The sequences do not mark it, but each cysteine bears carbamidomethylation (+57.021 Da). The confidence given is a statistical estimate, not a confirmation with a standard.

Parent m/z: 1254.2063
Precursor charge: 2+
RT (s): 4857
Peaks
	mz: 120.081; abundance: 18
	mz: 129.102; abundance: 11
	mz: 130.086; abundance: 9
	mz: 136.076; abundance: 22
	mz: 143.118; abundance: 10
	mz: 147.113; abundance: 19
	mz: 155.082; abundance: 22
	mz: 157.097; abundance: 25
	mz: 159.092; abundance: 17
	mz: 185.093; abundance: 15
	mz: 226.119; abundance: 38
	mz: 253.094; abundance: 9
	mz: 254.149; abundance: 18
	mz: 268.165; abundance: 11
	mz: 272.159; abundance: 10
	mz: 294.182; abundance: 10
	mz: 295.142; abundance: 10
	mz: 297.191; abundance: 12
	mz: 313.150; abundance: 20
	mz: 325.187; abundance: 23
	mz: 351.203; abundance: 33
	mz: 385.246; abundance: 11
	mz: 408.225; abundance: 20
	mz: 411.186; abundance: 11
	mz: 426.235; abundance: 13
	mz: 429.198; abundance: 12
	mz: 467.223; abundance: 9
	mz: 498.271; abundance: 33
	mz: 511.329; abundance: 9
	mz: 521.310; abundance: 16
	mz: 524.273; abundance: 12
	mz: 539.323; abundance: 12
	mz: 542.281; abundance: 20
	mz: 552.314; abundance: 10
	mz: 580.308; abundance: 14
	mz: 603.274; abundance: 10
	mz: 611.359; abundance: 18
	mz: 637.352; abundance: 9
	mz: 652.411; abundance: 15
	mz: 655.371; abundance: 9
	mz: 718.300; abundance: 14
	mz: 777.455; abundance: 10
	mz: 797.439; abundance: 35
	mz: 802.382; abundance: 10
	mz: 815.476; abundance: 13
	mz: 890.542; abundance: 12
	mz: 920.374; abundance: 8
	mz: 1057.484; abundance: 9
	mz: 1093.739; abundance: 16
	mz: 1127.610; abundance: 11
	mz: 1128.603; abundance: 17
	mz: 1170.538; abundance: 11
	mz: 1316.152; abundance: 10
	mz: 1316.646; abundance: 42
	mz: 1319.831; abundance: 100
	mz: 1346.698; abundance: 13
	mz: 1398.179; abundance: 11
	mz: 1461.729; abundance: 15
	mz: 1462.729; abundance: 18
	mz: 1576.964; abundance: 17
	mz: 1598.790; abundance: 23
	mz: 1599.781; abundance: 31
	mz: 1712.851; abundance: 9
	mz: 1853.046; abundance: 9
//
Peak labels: 147.113 [y1 +K]; 1093.739 [y11]; 1319.831 [y13 +PE]; 1576.964 [y16 +GSI]; 1853.046 [y18 +M(ox)E]; 429.198 [b4]; 542.281 [b5 +L]; 655.371 [b6 +I]; 129.102 [y1-H2O]; 130.086 [y1-NH3]; 411.186 [b4-H2O]; 524.273 [b5-H2O]; 637.352 [b6-H2O]; 1057.484 [b10-H2O]
Suggested sequence: ELADLIM(ox)EGSIPEPLVAGILVALK
Conf.: 0.90
Also possible: none
Modified residues: oxidation on M7
Formula: C114H195N25O35S
Error: +0.5 ppm
Matched intensity: 24%
Bond coverage: 7 of 23
Residues whose order the peaks leave open: E1-D4, M7-E8, G9-I11, P12-E13, P14-L23

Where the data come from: Digestion protease: trypsin. How were the spectra acquired? On Orbitrap Exploris 480, using HCD.